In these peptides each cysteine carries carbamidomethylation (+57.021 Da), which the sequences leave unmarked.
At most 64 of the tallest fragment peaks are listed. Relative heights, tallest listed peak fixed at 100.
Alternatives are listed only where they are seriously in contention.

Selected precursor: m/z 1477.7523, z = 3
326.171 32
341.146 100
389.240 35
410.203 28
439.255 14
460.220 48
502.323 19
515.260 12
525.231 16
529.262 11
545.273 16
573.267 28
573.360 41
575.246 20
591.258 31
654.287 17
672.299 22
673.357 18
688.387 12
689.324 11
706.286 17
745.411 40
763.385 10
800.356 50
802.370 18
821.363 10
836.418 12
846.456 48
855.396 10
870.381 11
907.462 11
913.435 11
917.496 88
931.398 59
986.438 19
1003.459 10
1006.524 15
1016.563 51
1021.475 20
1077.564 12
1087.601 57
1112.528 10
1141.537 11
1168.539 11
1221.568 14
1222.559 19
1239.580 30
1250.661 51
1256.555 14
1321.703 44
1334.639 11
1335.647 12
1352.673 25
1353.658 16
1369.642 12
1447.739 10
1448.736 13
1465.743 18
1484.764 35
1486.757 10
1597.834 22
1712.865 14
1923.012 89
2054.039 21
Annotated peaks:
389.240: y3+ +LEK
502.323: y4+ +L
573.360: y5+ +A
688.387: y6+ +D
745.411: y7+ +G
846.456: y8+ +T
917.496: y9+ +A
1016.563: y10+ +V
1087.601: y11+ +A
1250.661: y12+ +Y
1321.703: y13+ +A
1484.764: y14+ +Y
1597.834: y15+ +L
1712.865: y16+ +D
1923.012: y18+ +PL
2054.039: y19+ +M
821.363: b7+
1021.475: b9+ +SL
1168.539: b10+ +F
1239.580: b11+ +A
1352.673: b12+ +I
1465.743: b13+ +L
410.203: b4-NH3+
573.267: b5-NH3+
1003.459: b9-H2O+
1221.568: b11-H2O+
1222.559: b11-NH3+
1335.647: b12-NH3+
1447.739: b13-H2O+
1448.736: b13-NH3+
326.171: int PLD
341.146: int PQD
439.255: int PLDL
460.220: int PSFQ
525.231: int PQDPS
591.258: int PSFQM
672.299: int PQDPSF
673.357: int PLDLYA
Ranked matches:
1) QLQGYCASLFAILLPQDPSFQMPLDLYAYAVATGDALLEK (confidence 99%)
Mods: only the fixed ones; Molecular formula: C204H312N46O60S2; Monoisotopic mass: 4430.2218 Da; Explained intensity: 74%; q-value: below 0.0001; From protein: Galectin-3-binding protein (LGALS3BP, Q08380); Protein positions: 238-277; Order not fixed by the main ion series: Q1-A7, S8-L9, L14-Q21, P23-L24, L38-K40

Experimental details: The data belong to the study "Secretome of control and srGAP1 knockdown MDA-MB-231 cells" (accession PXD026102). The sample material stems from Homo sapiens. Conditioned medium collected after 48 h, concentrated and buffer-exchanged, then TCA/acetone precipitated, reduced, alkylated and trypsin digested, with C18 desalting; nanoLC C18 120-min gradient, Q Exactive HF, data-dependent top-20 HCD. Sample conditions: strain: MDA-MB-231; material: conditioned medium (secretome); health: breast cancer; time: 48 h conditioning. Proteins were subjected to digestion with trypsin. Spectra from Q Exactive HF.